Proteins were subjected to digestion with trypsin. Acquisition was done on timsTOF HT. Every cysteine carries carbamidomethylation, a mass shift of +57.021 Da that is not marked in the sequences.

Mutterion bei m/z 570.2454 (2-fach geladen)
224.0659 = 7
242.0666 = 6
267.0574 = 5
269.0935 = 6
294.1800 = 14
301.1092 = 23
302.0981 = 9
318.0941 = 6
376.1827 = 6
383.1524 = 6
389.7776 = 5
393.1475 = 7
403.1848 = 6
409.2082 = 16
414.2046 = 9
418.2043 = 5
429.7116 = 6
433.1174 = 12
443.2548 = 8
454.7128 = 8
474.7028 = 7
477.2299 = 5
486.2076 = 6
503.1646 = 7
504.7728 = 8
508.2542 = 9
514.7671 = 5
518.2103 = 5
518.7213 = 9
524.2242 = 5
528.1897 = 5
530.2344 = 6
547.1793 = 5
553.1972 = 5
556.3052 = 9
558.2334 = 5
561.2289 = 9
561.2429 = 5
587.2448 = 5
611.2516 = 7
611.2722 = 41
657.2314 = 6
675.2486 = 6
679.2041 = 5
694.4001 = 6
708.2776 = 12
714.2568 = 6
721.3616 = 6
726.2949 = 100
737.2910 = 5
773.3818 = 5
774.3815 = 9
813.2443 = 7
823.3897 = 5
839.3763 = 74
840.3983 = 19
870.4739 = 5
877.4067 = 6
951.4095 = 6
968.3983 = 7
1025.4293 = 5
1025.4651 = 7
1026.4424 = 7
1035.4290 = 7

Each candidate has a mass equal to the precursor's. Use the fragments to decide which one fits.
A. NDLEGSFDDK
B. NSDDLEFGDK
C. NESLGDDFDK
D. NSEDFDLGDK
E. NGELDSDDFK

Answer: E, NGELDSDDFK.

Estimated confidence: 0.99
Peak labels: 726.2949 y6, 839.3763 y7, 611.2722 y5, 301.1092 b3, 409.2082 y3, 294.1800 y2, 708.2776 y6-H2O, 433.1174 internal DSDD, 414.2046 b4, 951.4095 y8-NH3, 318.0941 internal DSD, 714.2568 b7-NH3, 561.2429 p-H2O 2+, 1025.4293 y9